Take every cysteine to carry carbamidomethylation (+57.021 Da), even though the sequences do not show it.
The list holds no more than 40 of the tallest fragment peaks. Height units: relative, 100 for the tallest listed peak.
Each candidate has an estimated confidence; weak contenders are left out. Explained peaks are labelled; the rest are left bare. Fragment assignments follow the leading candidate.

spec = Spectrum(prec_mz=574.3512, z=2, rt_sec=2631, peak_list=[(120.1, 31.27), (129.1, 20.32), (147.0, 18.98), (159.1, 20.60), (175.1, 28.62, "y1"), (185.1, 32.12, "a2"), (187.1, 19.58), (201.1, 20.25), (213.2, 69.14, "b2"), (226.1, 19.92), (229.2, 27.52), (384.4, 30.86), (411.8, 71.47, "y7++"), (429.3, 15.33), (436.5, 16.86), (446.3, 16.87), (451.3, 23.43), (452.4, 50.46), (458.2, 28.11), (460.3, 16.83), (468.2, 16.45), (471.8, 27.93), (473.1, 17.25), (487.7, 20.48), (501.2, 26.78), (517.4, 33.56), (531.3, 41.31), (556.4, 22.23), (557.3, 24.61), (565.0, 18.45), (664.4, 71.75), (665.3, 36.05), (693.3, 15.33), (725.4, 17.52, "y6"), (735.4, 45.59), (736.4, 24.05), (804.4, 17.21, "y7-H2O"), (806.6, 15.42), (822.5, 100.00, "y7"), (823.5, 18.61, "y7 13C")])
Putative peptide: VLIPTQAHIR (confidence 90%)
Modified residues: none; Monoisotopic mass: 1146.6873 Da; Error: +0.5 ppm; Matched intensity: 30%; Cleavages seen: 4 of 9; Neutral mass: 1146.688 Da; Stretches of unproven order: V1-L2, T5-I9

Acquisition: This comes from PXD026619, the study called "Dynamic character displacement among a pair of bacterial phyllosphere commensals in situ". Species listed for the study: Rhizobium sp. Leaf68 and Sphingomonas sp. Leaf257. Digestion protease: trypsin. MS2 spectra: HCD, acquired on Orbitrap Fusion. Fragment tolerance: 0.5 m/z.